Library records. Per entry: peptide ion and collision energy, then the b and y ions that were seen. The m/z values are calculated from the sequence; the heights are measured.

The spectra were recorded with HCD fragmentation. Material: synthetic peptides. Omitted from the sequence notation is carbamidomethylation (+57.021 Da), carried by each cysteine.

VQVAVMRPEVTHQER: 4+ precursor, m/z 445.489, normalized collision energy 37
175.119, 778 <y1> / 228.134, 296 <b2> / 285.143, 167 <y4++> / 304.162, 204 <y2> / 327.203, 37 <b3>
432.220, 315 <y3> / 461.238, 37 <y11+++> / 484.917, 74 <y12+++> / 498.249, 111 <y8++> / 569.279, 296 <y4>
576.299, 56 <y9++> / 641.820, 407 <y10++> / 670.327, 204 <y5> / 691.354, 611 <y11++> / 726.872, 1000 <y12++>
769.395, 130 <y6> / 776.407, 56 <y13++> / 995.490, 463 <y8>

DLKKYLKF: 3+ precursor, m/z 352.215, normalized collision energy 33
166.086, 1000 <y1> / 204.136, 20 <y3++> / 229.118, 60 <b2> / 285.668, 60 <y4++> / 294.181, 830 <y2>
324.689, 20 <b5++> / 349.715, 80 <y5++> / 357.213, 30 <b3> / 407.265, 250 <y3> / 413.763, 410 <y6++>
445.279, 40 <b7++> / 470.305, 100 <y7++> / 485.308, 40 <b4> / 570.329, 120 <y4> / 648.372, 40 <b5>
698.424, 160 <y5> / 761.456, 20 <b6> / 826.519, 40 <y6>

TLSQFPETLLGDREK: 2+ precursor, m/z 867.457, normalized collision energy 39
147.113, 70 <y1> / 215.139, 550 <b2> / 302.171, 60 <b3> / 430.230, 30 <b4> / 432.257, 350 <y3>
547.283, 30 <y4> / 577.298, 30 <b5> / 579.312, 50 <y10++> / 604.305, 220 <y5> / 717.389, 180 <y6>
830.473, 110 <y7> / 931.521, 260 <y8> / 1060.563, 140 <y9> / 1157.616, 1000 <y10> / 1304.684, 190 <y11>
1432.743, 40 <y12> / 1519.775, 80 <y13>

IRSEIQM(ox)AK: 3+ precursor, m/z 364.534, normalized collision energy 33
147.113, 350 <y1> / 218.150, 150 <y2> / 243.637, 20 <b4++> / 270.192, 180 <b2> / 357.224, 140 <b3>
365.185, 190 <y3> / 486.267, 1000 <b4> / 493.244, 110 <y4> / 599.351, 100 <b5> / 606.328, 20 <y5>
727.410, 20 <b6>

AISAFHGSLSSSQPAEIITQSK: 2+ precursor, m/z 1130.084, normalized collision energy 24
463.251, 500 <y4> / 627.325, 500 <b6> / 885.455, 500 <y17++> / 986.552, 1000 <y9> / 1273.617, 500 <b13>

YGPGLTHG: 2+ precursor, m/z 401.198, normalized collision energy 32
213.098, 680 <y2> / 221.092, 170 <b2> / 291.156, 1000 <y6++> / 314.146, 420 <y3> / 318.145, 10 <b3>
319.666, 40 <y7++> / 427.230, 130 <y4> / 484.251, 840 <y5> / 488.250, 30 <b5> / 581.304, 310 <y6>
638.326, 400 <y7>

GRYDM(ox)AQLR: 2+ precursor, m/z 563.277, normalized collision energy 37
175.119, 1000 <y1> / 214.130, 375 <b2> / 288.203, 125 <y2> / 487.299, 500 <y4> / 492.220, 1000 <b4>
749.361, 250 <y6> / 838.351, 250 <b7> / 912.424, 125 <y7>

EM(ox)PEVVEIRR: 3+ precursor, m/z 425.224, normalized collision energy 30
175.119, 110 <y1> / 222.656, 70 <y3++> / 277.085, 30 <b2> / 336.711, 30 <y5++> / 386.245, 150 <y6++>
444.304, 20 <y3> / 450.767, 120 <y7++> / 499.293, 1000 <y8++> / 573.347, 10 <y4> / 672.415, 30 <y5>
771.484, 20 <y6>

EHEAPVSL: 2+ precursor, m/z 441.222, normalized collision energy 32
110.071, 50 <H immonium> / 132.102, 760 <y1> / 219.134, 1000 <y2> / 234.098, 10 <b4++> / 267.109, 510 <b2>
282.624, 70 <b5++> / 375.674, 20 <b7++> / 396.151, 720 <b3> / 467.188, 990 <b4> / 564.241, 260 <b5>
663.310, 260 <b6> / 750.342, 70 <b7>

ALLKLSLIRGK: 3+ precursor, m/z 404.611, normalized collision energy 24
185.128, 140 <b2> / 237.163, 20 <y4++> / 293.705, 20 <y5++> / 298.213, 20 <b3> / 337.221, 30 <y6++>
360.235, 40 <y3> / 393.763, 70 <y7++> / 457.811, 240 <y8++> / 473.319, 130 <y4> / 514.353, 1000 <y9++>
539.392, 10 <b5> / 570.895, 230 <y10++> / 586.404, 40 <y5> / 626.424, 50 <b6> / 673.436, 110 <y6>
739.508, 20 <b7> / 786.520, 190 <y7> / 914.615, 10 <y8>

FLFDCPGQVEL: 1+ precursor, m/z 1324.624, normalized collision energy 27
261.160, 40 <b2> / 523.255, 50 <b4> / 642.346, 1000 <y6> / 683.286, 140 <b5> / 780.339, 30 <b6>
802.376, 180 <y7> / 837.360, 50 <b7> / 917.403, 70 <y8> / 965.419, 250 <b8> / 1064.487, 340 <b9>
1193.530, 100 <b10>

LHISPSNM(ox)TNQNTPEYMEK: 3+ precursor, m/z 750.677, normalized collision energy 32
147.113, 220 <y1> / 251.150, 1000 <b2> / 276.155, 190 <y2> / 364.234, 400 <b3> / 375.201, 40 <b7++>
398.681, 140 <y6++> / 407.196, 250 <y3> / 448.718, 170 <b8++> / 451.266, 250 <b4> / 499.242, 30 <b9++>
570.259, 280 <y4> / 620.293, 60 <b11++> / 635.351, 60 <b6> / 699.302, 70 <y5> / 749.394, 260 <b7>
796.355, 780 <y6> / 896.429, 130 <b8> / 897.402, 240 <y7> / 997.477, 70 <b9> / 1011.445, 230 <y8>
1111.520, 50 <b10> / 1139.504, 90 <y9> / 1239.579, 40 <b11> / 1253.547, 100 <y10>

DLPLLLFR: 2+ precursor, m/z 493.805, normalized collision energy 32
175.119, 80 <y1> / 229.118, 110 <b2> / 322.187, 100 <y2> / 326.171, 50 <b3> / 379.750, 900 <y6++>
435.271, 280 <y3> / 439.255, 20 <b4> / 548.355, 940 <y4> / 552.339, 10 <b5> / 661.440, 530 <y5>
758.492, 1000 <y6>